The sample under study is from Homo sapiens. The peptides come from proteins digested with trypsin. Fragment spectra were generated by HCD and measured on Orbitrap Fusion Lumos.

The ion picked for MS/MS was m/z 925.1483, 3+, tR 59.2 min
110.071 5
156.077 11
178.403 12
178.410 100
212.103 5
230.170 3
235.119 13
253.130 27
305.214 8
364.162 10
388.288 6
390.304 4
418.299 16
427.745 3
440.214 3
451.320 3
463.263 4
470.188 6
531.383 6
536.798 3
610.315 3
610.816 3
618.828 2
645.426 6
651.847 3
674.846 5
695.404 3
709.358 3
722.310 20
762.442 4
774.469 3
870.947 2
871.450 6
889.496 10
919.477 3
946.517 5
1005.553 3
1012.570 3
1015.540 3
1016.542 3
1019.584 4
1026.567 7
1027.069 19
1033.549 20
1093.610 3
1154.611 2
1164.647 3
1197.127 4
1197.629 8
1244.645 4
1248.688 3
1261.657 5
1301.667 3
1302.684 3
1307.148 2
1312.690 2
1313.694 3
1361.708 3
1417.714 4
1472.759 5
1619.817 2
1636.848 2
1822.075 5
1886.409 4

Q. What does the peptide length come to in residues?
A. The peptide has 19 residues.

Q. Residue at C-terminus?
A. Histidine, written H.

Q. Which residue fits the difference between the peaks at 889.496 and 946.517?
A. The gap comes to 57.021. The residue that fits is glycine (G), residue mass 57.021.

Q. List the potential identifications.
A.
* (+304.21)-ILNEDGSPNLDFK(+304.21)PEDQPH (99%)

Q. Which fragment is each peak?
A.
| m/z | ion |
|---|---|
| 253.130 | y2 |
| 1033.549 | b7 |
| 722.310 | y6 |
| 418.299 | b1 |
| 235.119 | y2-18 |
| 156.077 | y1 |
| 889.496 | b5 |
| 364.162 | y3-17 |
| 1197.629 | b16^2 iso1 |
| 305.214 | intact tag |
| 1026.567 | b13^2 |
| 470.188 | int. PEDQ |
| 531.383 | b2 |
| 645.426 | b3 |
| 1472.759 | b11 |
| 110.071 | Imm-H |
| 946.517 | b6 |
| 1197.127 | b16^2 |
| 1244.645 | b9 |
| 1019.584 | int. PNLDFK(+304.21) |
| 390.304 | a1 |
| 440.214 | int. PNLD |
| 774.469 | b4 |
| 1016.542 | b7-18 iso1 |
| 1005.553 | a7 |
| 919.477 | precursor-17^3 |
| 1015.540 | b7-18 |
| 695.404 | int. DFK(+304.21) |
| 1154.611 | y7 |
| 870.947 | y12^2 |
| 1619.817 | b12 |